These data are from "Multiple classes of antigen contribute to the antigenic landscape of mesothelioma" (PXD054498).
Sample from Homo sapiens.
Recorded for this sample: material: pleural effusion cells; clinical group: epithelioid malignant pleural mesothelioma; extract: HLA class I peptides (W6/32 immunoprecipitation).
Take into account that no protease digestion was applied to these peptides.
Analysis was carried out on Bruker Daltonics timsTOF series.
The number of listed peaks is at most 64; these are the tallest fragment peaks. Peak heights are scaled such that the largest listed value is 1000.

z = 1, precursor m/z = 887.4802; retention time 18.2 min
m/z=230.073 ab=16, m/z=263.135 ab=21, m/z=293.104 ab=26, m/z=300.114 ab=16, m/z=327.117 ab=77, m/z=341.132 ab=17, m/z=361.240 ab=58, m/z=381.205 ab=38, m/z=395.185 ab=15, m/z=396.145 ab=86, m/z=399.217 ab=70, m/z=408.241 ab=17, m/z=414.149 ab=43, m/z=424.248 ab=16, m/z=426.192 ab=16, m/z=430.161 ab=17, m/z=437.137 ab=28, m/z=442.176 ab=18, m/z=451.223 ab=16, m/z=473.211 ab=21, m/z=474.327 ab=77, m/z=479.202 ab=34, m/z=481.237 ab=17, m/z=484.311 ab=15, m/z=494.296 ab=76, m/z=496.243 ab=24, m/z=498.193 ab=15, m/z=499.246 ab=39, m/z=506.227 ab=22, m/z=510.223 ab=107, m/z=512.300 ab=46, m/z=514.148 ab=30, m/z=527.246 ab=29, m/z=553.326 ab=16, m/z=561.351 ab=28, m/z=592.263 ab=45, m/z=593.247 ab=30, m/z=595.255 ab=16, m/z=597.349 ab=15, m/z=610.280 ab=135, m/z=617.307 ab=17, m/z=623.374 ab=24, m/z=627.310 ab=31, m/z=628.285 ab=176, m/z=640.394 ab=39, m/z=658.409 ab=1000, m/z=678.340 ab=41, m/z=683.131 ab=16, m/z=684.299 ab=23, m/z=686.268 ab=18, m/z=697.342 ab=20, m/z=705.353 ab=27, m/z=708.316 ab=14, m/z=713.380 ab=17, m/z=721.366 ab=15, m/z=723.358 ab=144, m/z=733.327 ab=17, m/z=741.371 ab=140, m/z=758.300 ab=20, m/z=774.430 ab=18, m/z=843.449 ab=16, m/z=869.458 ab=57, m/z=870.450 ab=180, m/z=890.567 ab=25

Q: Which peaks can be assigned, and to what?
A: b(2) at 230.073 | internal DPS at 300.114 | b(3) at 327.117 | y(3) at 361.240 | b(4)-H2O at 396.145 | internal PSLT at 399.217 | b(4) at 414.149 | y(4) at 474.327 | a(5) at 499.246 | b(5)-NH3 at 510.223 | internal PSLTI at 512.300 | b(5) at 527.246 | y(5) at 561.351 | b(6)-H2O at 610.280 | b(6) at 628.285 | y(6)-H2O at 640.394 | y(6) at 658.409 | a(7) at 713.380 | b(7)-H2O at 723.358 | b(7) at 741.371 | parent-H2O at 869.458 | parent-NH3 at 870.450

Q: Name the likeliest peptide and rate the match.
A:
  NDPSLTIK | very high, 99%

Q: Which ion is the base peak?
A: m/z 658.409 corresponds to y(6), i.e. the last 6 residues (PSLTIK), charge 1+.

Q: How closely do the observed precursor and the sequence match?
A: Theoretical m/z = 887.4833, thus error = -3.5 ppm.